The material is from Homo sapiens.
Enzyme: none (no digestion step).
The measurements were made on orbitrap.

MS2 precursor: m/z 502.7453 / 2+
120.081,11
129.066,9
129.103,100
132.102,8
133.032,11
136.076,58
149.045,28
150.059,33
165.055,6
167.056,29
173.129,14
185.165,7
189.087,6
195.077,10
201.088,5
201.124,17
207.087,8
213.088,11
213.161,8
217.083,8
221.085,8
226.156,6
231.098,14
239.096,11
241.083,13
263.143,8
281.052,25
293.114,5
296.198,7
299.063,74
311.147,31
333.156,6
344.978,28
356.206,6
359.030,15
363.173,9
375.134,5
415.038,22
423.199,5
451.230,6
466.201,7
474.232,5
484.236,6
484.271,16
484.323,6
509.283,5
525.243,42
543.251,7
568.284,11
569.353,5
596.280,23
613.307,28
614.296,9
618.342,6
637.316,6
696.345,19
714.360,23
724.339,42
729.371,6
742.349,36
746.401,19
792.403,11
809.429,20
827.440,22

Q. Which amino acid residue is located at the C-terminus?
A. M, that is, methionine.

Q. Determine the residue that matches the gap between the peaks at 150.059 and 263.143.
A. The step is 113.084; leucine or isoleucine (L/I) has residue mass 113.084 and matches it.

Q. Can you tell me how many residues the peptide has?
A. Residues: 8.

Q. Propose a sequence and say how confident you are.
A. EEQRAQLM
Estimated confidence: confident

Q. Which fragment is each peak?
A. 724.339 is b6-H2O, 525.243 is b4-H2O, 742.349 is b6, 150.059 is y1, 596.280 is b5-H2O, 714.360 is a6, 746.401 is y6, 231.098 is a2, 241.083 is b2-H2O, 614.296 is b5, 263.143 is y2, 543.251 is b4, 729.371 is y6-NH3, 356.206 is internal QRA, 618.342 is y5